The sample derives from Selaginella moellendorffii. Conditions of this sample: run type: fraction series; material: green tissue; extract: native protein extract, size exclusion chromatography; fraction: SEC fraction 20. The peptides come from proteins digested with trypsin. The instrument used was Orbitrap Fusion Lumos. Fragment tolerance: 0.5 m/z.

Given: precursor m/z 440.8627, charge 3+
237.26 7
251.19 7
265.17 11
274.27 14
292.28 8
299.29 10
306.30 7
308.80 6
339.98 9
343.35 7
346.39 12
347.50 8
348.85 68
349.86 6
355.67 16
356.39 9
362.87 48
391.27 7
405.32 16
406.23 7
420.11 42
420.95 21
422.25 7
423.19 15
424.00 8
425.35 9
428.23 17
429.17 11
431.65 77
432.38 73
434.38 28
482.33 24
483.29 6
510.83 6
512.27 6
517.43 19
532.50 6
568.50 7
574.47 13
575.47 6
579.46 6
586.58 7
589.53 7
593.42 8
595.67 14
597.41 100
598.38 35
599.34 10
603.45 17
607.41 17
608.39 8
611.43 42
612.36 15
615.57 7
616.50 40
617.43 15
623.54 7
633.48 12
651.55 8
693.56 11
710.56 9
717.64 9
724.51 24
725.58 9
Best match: MGHGEVIDGM(+15.99)MK [0.55] / MGHGEVIDGMM(+15.99)K [0.45]
Localization is not certain.
Peak identities, assuming the first:
237.26 7 unknown
251.19 7 unknown
265.17 11 unknown
274.27 14 unknown
292.28 8 unknown
299.29 10 unknown
306.30 7 b6^2
308.80 6 unknown
339.98 9 unknown
343.35 7 unknown
346.39 12 unknown
347.50 8 unknown
348.85 68 unknown
349.86 6 unknown
355.67 16 unknown
356.39 9 unknown
362.87 48 b7^2
391.27 7 unknown
405.32 16 y7^2
406.23 7 unknown
420.11 42 b8^2
420.95 21 unknown
422.25 7 unknown
423.19 15 unknown
424.00 8 unknown
425.35 9 y3
428.23 17 unknown
429.17 11 unknown
431.65 77 unknown
432.38 73 unknown
434.38 28 unknown
482.33 24 y4
483.29 6 y4 13C
510.83 6 unknown
512.27 6 b5
517.43 19 unknown
532.50 6 unknown
568.50 7 unknown
574.47 13 unknown
575.47 6 unknown
579.46 6 unknown
586.58 7 unknown
589.53 7 unknown
593.42 8 unknown
595.67 14 y11^2
597.41 100 y5
598.38 35 y5 13C
599.34 10 unknown
603.45 17 unknown
607.41 17 unknown
608.39 8 unknown
611.43 42 b6
612.36 15 b6 13C
615.57 7 unknown
616.50 40 unknown
617.43 15 unknown
623.54 7 unknown
633.48 12 unknown
651.55 8 unknown
693.56 11 unknown
710.56 9 y6
717.64 9 unknown
724.51 24 b7
725.58 9 b7 13C